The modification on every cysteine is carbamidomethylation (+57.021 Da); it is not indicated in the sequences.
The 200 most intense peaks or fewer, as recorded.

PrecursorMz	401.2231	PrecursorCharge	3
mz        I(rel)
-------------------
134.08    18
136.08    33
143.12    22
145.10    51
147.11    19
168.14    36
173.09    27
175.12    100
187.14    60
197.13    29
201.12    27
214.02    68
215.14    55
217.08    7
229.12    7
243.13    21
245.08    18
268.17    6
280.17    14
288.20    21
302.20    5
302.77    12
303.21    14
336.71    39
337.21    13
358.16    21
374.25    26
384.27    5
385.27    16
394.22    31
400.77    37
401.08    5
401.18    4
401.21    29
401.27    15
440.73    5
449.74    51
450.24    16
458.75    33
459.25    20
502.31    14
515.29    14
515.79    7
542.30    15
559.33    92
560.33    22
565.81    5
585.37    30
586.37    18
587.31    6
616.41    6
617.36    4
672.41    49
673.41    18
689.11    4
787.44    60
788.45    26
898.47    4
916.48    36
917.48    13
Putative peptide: unknown

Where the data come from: Proteins were subjected to digestion with trypsin. Recorded on Q Exactive.